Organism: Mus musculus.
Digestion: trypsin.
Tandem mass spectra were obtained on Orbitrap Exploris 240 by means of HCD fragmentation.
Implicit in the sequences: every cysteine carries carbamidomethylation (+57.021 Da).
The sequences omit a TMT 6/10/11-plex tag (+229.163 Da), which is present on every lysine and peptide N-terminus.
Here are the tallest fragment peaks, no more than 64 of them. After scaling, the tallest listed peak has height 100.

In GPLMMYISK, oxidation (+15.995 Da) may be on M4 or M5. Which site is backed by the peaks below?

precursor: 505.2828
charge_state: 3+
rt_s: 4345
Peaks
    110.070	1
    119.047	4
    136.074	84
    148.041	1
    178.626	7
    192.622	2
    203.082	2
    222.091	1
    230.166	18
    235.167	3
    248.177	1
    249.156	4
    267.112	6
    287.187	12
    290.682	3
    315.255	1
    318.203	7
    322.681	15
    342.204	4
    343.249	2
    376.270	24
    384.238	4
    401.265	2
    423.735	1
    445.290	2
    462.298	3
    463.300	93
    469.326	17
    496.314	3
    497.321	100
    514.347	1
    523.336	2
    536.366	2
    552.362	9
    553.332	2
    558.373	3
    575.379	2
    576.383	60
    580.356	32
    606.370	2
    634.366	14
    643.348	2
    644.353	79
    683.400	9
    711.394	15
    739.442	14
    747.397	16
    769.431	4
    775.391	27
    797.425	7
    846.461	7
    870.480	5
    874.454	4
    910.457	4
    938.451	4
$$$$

M4 is the modified position, so the peptide reads GPLM(ox)MYISK. For b4 at 644.353 and y5 at 870.480, M4 gives a match and placement on M5 gives none.

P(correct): 0.99
Fragment matches: 136.074 immonium Y; 230.166 cleaved tag; 287.187 b1; 376.270 y1; 384.238 b2; 445.290 y2-H2O; 463.300 y2; 469.326 a3; 497.321 b3; 558.373 y3-H2O; 576.383 y3; 580.356 b4-CH4SO; 644.353 b4; 711.394 b5-CH4SO; 739.442 y4; 747.397 a5; 775.391 b5; 870.480 y5; 874.454 b6-CH4SO; 910.457 a6; 938.451 b6